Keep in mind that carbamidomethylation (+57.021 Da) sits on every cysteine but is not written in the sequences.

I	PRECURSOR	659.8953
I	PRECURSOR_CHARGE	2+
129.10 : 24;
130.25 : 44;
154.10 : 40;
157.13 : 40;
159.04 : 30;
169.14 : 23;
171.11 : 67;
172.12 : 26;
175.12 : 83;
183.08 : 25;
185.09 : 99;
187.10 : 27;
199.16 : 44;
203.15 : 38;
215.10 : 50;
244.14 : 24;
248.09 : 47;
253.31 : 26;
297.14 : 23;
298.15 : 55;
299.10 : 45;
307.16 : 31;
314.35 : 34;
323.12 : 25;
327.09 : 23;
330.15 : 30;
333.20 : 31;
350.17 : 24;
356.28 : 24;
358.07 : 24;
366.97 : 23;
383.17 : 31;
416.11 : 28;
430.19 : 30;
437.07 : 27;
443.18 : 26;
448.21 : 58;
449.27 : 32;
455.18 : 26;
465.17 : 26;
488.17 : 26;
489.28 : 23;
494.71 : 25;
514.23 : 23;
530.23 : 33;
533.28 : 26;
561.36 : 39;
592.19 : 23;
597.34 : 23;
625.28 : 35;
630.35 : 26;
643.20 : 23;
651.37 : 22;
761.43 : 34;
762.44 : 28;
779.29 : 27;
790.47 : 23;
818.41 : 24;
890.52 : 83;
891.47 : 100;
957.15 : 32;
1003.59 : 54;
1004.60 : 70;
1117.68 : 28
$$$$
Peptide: TTLLESLLSITK
Conf.: 0.99
Chemical formula: C59H107N13O20
Theoretical neutral mass: 1317.7755 Da
Share of listed intensity explained: 28%
Cleavages seen: 7 of 11
Protein match: Small GTP-binding protein (Tery_2771, Q110X0)
Taxon: Trichodesmium erythraeum
Observed mass: 1317.776 Da
Explained peaks: y1-18 129.10, a2 175.12, b2-18 185.09, b2 203.15, y2 248.09, b3-18 298.15, y4-18 430.19, y4 448.21, y5 561.36, y7 761.43, y8 890.52, y9 1003.59

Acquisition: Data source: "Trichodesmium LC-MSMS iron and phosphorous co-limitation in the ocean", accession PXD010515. Organism(s): Trichodesmium erythraeum IMS101. Protease used: trypsin. Run on Orbitrap Fusion. MS2 resolution: low (0.5 m/z tolerance).